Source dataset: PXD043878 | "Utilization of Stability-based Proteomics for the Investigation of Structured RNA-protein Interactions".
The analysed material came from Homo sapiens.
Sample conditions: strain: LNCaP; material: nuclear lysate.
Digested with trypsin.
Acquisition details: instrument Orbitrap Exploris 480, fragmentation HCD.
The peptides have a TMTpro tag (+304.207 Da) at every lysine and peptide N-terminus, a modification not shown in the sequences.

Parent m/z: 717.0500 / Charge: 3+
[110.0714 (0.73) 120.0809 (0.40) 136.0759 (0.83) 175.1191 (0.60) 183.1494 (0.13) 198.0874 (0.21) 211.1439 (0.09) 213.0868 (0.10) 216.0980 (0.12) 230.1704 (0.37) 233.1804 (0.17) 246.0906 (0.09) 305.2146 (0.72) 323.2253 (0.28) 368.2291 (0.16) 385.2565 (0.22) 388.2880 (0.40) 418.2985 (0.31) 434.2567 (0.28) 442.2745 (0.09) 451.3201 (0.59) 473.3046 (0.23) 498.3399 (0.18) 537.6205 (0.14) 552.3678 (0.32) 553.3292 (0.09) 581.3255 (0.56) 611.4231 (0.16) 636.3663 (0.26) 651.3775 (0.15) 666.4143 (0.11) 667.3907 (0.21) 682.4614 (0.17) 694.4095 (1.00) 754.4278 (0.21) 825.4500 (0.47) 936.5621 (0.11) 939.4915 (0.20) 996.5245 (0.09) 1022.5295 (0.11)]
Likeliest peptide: EFLMNTLNQSDTK
Assignment confidence: 99%
Formula: C81[13C]14H155N19[15N]4O30S; Matched intensity: 46%; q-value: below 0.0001; Organism: Homo sapiens; Stretches of unproven order: T6-L7, N8-Q9
What each peak is:
120.0809 → imm(F)
305.2146 → tag ion
434.2567 → b1
451.3201 → y1
552.3678 → y2
553.3292 → a2
581.3255 → b2
666.4143 → a3
667.3907 → y3
694.4095 → b3
754.4278 → y4
825.4500 → b4
939.4915 → b5
996.5245 → y6
1022.5295 → b6-H2O